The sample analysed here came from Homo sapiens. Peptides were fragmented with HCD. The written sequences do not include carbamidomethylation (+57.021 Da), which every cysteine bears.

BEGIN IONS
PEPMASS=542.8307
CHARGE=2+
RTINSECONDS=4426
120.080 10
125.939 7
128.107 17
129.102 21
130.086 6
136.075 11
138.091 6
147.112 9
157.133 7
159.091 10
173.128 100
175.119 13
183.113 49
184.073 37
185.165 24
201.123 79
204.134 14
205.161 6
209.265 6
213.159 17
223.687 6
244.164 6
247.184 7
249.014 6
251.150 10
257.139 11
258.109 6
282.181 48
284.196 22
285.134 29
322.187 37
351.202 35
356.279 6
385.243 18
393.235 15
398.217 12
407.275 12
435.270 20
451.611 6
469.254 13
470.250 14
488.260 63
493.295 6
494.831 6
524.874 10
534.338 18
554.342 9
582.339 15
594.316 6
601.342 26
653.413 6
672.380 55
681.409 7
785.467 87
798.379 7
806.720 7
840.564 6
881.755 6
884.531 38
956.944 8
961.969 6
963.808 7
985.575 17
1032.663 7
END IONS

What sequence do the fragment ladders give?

From precursor m/z 542.8307 and charge 2+, the neutral mass comes to 1083.647 Da.

y series, read from the C-terminus, beginning at water plus a proton (19.018):
y1 147.112: +128.094 = K
y2 204.134: +57.022 = G
y3 351.202: +147.068 = F
y4 488.260: +137.058 = H
y5 601.342: +113.082 = L/I
y6 672.380: +71.038 = A
y7 785.467: +113.087 = L/I
y8 884.531: +99.064 = V
y9 985.575: +101.044 = T
MH+ exceeds the last y ion by 99.08, corresponding to V

The peptide VTVLAIHFGK is the match, with a theoretical mass of 1083.644 Da. The mass differences alone cannot distinguish L from I.

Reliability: 99%
Peak annotations:
m/z 120.080: immonium F
m/z 129.102: y1-H2O
m/z 130.086: y1-NH3
m/z 147.112: y1
m/z 173.128: a2
m/z 183.113: b2-H2O
m/z 185.165: internal VL-CO
m/z 201.123: b2
m/z 204.134: y2
m/z 213.159: internal VL
m/z 251.150: internal IH
m/z 257.139: internal HF-CO
m/z 282.181: b3-H2O
m/z 284.196: internal VLA
m/z 285.134: internal HF
m/z 322.187: internal AIH
m/z 351.202: y3
m/z 385.243: internal TVLA
m/z 393.235: y7^2
m/z 398.217: internal IHF
m/z 435.270: internal LAIH
m/z 469.254: internal AIHF
m/z 470.250: y4-H2O
m/z 488.260: y4
m/z 493.295: y9^2
m/z 601.342: y5
m/z 672.380: y6
m/z 785.467: y7
m/z 884.531: y8
m/z 985.575: y9